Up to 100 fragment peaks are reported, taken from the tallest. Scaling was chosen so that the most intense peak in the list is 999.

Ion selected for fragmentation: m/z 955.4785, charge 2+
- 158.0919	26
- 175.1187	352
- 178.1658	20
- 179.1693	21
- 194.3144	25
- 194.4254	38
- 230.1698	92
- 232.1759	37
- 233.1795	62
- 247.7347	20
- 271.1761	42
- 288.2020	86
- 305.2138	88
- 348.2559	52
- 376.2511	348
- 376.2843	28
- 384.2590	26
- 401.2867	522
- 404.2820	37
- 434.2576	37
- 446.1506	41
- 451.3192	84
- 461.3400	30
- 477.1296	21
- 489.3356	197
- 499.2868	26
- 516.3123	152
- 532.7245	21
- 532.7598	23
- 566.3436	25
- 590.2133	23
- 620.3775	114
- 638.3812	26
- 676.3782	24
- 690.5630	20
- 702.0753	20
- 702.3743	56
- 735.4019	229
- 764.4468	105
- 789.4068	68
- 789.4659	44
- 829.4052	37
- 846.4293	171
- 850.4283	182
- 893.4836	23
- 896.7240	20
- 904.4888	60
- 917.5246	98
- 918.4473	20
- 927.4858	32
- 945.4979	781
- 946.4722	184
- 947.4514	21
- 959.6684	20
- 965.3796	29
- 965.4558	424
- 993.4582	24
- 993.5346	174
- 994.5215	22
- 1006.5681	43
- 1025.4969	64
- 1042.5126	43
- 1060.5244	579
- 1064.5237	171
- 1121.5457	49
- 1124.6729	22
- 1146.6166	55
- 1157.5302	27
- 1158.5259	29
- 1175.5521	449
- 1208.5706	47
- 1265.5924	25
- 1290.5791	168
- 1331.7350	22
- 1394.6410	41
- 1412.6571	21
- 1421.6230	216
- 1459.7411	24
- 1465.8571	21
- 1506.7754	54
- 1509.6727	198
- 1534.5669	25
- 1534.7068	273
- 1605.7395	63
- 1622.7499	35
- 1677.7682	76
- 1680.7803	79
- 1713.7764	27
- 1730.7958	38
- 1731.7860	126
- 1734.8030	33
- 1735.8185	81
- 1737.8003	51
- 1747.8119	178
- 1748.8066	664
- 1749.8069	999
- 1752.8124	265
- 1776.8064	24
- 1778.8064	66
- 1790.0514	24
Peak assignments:
| m/z | ion |
|---|---|
| 158.0919 | y1-NH3 |
| 175.1187 | y1 |
| 271.1761 | y2-NH3 |
| 288.2020 | y2 |
| 305.2138 | intact tag |
| 348.2559 | a1 |
| 376.2511 | b1 |
| 384.2590 | y3-NH3 |
| 401.2867 | y3 |
| 461.3400 | a2 |
| 477.1296 | int MDDD |
| 489.3356 | b2 |
| 499.2868 | y4-NH3 |
| 516.3123 | y4 |
| 620.3775 | b3 |
| 702.3743 | y6 |
| 735.4019 | b4 |
| 789.4068 | y7 |
| 829.4052 | y8-NH3 |
| 846.4293 | y8 |
| 850.4283 | b5 |
| 927.4858 | y9-H2O |
| 945.4979 | y9 |
| 946.4722 | parent-H2O(2+) |
| 947.4514 | b6-H2O |
| 965.4558 | b6 |
| 1042.5126 | y10-H2O |
| 1060.5244 | y10 |
| 1064.5237 | b7 |
| 1121.5457 | b8 |
| 1158.5259 | y11-NH3 |
| 1175.5521 | y11 |
| 1208.5706 | b9 |
| 1265.5924 | b10 |
| 1290.5791 | y12 |
| 1394.6410 | b11 |
| 1421.6230 | y13 |
| 1509.6727 | b12 |
| 1534.7068 | y14 |
| 1622.7499 | b13 |
Call: [TMTpro]-ALMDDDVGSGEDLLR
Reliability: 0.99
Modified residues: a TMTpro tag on the N-terminus | Chemical formula: C73[13C]7H133N19[15N]2O30S | Precursor mass error: +0.1 ppm | Explained intensity: 59% | Bond coverage: 14 of 14 | Precursor neutral mass: 1908.942 Da

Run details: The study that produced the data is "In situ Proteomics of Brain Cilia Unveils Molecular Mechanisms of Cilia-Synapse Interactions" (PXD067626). Sampled organism(s): Mus musculus. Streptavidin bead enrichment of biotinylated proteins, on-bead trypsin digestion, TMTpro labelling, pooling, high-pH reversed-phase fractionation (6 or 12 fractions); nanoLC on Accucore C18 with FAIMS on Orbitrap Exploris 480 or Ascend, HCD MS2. Conditions of this sample: extract: streptavidin-enriched biotinylated proteins; fraction: fraction 2. The protease used was trypsin. Fragmented using HCD.